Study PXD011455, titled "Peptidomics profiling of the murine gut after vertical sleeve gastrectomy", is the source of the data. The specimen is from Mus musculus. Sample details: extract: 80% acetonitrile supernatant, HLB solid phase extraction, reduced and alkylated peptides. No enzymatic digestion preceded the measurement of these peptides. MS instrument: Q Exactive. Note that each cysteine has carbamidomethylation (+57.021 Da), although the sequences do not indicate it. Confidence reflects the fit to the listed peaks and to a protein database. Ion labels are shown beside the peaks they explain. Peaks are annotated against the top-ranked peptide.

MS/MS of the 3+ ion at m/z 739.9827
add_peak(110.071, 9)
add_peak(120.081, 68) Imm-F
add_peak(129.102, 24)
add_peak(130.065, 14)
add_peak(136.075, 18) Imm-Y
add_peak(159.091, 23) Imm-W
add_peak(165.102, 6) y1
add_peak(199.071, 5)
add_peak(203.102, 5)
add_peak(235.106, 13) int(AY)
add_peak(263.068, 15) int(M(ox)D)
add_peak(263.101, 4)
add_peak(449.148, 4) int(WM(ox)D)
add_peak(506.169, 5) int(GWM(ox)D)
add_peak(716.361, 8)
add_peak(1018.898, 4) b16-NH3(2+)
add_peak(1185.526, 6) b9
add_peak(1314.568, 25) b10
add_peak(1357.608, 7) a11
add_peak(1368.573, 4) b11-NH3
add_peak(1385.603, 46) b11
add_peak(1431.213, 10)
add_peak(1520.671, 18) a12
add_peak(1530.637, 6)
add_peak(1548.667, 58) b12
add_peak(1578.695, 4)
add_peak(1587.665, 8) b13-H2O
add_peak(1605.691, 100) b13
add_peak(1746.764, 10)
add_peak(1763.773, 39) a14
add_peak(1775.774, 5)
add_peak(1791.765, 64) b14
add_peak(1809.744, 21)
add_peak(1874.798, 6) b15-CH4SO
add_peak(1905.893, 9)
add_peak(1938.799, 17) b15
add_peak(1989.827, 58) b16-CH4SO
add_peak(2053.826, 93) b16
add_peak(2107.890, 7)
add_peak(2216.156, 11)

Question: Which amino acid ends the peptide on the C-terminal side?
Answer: F, that is, phenylalanine.

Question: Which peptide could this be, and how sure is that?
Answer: QRPRMEEEEEAYGWM(ox)DF-(amid), 0.95

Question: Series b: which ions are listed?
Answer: b9, b10, b11, b12, b13, b14, b15 and b16.

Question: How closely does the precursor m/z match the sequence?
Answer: Calc. m/z 739.9825, error +0.3 ppm.